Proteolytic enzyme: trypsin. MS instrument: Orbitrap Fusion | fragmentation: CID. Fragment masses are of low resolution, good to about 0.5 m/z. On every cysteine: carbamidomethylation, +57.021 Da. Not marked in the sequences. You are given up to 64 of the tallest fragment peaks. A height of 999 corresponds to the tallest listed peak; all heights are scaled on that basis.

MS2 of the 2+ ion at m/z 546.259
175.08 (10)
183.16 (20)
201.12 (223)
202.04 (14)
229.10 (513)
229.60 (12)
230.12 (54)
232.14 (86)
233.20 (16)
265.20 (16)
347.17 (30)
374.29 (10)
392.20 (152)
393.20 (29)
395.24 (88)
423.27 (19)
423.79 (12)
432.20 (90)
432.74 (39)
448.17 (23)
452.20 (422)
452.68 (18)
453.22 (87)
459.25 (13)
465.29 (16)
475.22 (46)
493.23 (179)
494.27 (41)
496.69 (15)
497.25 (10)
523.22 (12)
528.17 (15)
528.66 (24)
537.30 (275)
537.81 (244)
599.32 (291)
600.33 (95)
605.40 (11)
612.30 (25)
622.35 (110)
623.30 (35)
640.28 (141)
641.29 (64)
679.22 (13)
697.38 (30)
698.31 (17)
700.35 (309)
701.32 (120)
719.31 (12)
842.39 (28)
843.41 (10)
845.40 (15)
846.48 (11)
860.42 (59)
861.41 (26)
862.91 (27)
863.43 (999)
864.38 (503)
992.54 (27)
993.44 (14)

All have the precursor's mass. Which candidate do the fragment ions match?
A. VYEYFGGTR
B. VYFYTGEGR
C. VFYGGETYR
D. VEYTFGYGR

(D)
Matching the b and y ions to the spectrum gives 6 for A, 5 for B, 5 for C and 16 for D.

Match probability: 99%
Ion assignments: 175.08 is y1, 201.12 is a2, 229.10 is b2, 232.14 is y2, 392.20 is b3, 393.20 is b3 isotope, 395.24 is y3, 432.20 is y7 2+, 452.20 is y4, 475.22 is b4-H2O, 493.23 is b4, 494.27 is b4 isotope, 537.30 is parent-H2O 2+, 599.32 is y5, 600.33 is y5 isotope, 612.30 is a5, 622.35 is b5-H2O, 640.28 is b5, 641.29 is b5 isotope, 697.38 is b6, 698.31 is b6 isotope, 700.35 is y6, 701.32 is y6 isotope, 842.39 is b7-H2O, 843.41 is b7-H2O isotope, 860.42 is b7, 861.41 is b7 isotope, 863.43 is y7, 864.38 is y7 isotope, 992.54 is y8, 993.44 is y8 isotope